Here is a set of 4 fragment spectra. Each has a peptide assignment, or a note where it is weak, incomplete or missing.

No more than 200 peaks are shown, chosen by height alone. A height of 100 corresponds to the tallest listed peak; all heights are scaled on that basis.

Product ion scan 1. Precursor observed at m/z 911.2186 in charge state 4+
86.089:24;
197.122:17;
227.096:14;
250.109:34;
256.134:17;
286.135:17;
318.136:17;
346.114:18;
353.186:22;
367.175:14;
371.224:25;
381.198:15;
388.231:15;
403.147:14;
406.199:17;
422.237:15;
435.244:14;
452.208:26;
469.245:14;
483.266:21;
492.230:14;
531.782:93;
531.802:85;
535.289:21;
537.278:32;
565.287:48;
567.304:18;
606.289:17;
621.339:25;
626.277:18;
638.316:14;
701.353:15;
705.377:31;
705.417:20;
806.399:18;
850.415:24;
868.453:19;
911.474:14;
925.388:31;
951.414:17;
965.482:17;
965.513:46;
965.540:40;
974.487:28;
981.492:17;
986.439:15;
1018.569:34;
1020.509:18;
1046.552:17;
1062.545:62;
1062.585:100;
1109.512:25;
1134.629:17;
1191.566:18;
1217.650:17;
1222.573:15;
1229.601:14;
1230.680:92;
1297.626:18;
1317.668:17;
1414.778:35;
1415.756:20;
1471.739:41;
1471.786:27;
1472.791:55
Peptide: NLNYDTFGLAVPSTLPAGPEIGPSPAPPYGLFVGGR
ID confidence: very likely, 90%
Intensity explained: 33%; Backbone bonds with an ion: 13 of 35
Peaks accounted for: y4 (388.231), y9^2 (483.266), y10^2 (531.782), y5 (535.289), y11^2 (567.304), y7 (705.417), y8 (868.453), b8 (925.388), y9 (965.513), y10 (1062.585), b10 (1109.512), b11-NH3 (1191.566), y25^2 (1217.650), y12 (1230.680), y13 (1317.668), y15 (1471.786)

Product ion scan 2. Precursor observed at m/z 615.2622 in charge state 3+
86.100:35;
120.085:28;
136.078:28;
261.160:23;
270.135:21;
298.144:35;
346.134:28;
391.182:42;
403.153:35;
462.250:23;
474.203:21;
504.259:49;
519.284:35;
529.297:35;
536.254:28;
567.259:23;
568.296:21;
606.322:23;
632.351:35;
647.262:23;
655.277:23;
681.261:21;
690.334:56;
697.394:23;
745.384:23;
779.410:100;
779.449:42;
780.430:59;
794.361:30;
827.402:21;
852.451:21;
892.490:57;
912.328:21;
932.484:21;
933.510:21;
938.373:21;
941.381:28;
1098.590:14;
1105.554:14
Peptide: MFSEADAC(cam)ELWIDEK
ID confidence: very likely, 90%
Intensity explained: 17%; Backbone bonds with an ion: 5 of 14
Peaks accounted for: y3 (391.182), y4 (504.259), b6 (681.261), y5 (690.334), b8 (912.328), y7 (932.484)

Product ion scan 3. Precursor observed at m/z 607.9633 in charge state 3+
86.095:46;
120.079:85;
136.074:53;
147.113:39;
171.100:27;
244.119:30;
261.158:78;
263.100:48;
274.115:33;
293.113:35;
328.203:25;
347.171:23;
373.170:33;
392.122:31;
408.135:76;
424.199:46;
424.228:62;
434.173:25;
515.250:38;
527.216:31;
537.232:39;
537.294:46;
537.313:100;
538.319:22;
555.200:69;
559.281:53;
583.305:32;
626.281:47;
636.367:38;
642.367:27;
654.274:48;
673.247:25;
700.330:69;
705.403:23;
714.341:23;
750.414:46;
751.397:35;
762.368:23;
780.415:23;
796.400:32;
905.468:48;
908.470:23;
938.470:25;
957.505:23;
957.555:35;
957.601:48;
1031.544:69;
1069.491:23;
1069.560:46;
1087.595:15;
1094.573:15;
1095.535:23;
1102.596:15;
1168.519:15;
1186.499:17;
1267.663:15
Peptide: YEDFVVDGFNVLYNK
ID confidence: very likely, 90%
Intensity explained: 34%; Backbone bonds with an ion: 9 of 14
Peaks accounted for: immonium L/I (86.095), immonium F (120.079), immonium Y (136.074), y1 (147.113), y2 (261.158), b2 (293.113), b3 (408.135), y4 (537.294), b4 (555.200), a5 (626.281), y5 (636.367), b5 (654.274), y6 (750.414), b10 (1186.499), y11 (1267.663)

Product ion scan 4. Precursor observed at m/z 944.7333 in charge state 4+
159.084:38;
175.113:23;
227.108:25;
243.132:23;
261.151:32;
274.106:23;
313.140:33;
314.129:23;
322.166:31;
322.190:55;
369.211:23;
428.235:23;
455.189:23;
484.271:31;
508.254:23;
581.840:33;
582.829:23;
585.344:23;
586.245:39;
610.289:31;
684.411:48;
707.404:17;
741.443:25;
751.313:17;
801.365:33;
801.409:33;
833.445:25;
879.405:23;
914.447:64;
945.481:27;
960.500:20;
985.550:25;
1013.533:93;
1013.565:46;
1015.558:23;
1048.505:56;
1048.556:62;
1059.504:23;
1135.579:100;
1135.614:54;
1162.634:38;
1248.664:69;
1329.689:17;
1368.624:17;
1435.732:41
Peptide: TEAVREDLVPSESNAFLPSSVLWLSPSTALAADFR
ID confidence: toss-up, 60%
Peaks accounted for: y2 (322.190), y4 (508.254), b9 (1013.533), y10 (1048.556), y11 (1135.579), y12 (1248.664)

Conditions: The sample comes from Homo sapiens. Proteolysis: trypsin. The mass spectrometer was TripleTOF 5600.